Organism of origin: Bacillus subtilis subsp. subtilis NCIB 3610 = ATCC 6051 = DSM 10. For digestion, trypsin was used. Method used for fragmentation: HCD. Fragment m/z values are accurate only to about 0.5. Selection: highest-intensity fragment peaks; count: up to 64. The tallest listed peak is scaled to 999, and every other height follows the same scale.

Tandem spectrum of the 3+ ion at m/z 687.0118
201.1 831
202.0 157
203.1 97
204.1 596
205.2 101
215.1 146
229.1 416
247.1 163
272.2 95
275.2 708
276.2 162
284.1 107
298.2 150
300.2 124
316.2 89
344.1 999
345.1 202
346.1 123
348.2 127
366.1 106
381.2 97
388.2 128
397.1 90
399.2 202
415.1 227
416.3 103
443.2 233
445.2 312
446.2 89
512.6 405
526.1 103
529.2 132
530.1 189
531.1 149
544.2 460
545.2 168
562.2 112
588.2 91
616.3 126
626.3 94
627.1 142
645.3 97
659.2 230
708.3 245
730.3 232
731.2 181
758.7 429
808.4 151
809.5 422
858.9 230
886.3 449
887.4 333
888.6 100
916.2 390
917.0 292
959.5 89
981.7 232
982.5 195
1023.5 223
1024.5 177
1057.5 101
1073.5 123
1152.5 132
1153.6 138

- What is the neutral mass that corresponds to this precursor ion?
  It is 2058.014 Da, since (m/z − 1.00728) × 3 gives that value.

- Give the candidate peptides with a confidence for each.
  1) PMDVTTYVEHGVADVGIAGK - confident

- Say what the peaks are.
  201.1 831 a2
202.0 157 ?
203.1 97 ?
204.1 596 y2
205.2 101 ?
215.1 146 ?
229.1 416 b2
247.1 163 ?
272.2 95 ?
275.2 708 y3
276.2 162 ?
284.1 107 ?
298.2 150 ?
300.2 124 ?
316.2 89 a3
344.1 999 b3
345.1 202 ?
346.1 123 ?
348.2 127 ?
366.1 106 ?
381.2 97 ?
388.2 128 y4
397.1 90 ?
399.2 202 ?
415.1 227 a4 or y9^2+
416.3 103 ?
443.2 233 b4
445.2 312 y5
446.2 89 y5 isotope
512.6 405 y11^2+
526.1 103 ?
529.2 132 ?
530.1 189 ?
531.1 149 ?
544.2 460 b5 or y6
545.2 168 ?
562.2 112 ?
588.2 91 ?
616.3 126 ?
626.3 94 y13^2+
627.1 142 ?
645.3 97 b6
659.2 230 y7
708.3 245 y14^2+
730.3 232 y8
731.2 181 ?
758.7 429 y15^2+ or b14^2+
808.4 151 ?
809.5 422 ?
858.9 230 y17^2+
886.3 449 ?
887.4 333 ?
888.6 100 ?
916.2 390 y18^2+
917.0 292 ?
959.5 89 ?
981.7 232 y19^2+
982.5 195 ?
1023.5 223 y11
1024.5 177 y11 isotope
1057.5 101 ?
1073.5 123 ?
1152.5 132 y12
1153.6 138 ?

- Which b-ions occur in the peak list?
  b2, b3, b4 and b6.

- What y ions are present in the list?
  y2, y3, y4, y5, y7, y8, y11, y12, y13, y14, y17, y18 and y19.

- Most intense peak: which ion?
  That's b3 at m/z 344.1, in other words the first 3 residues (PMD), charge 1+.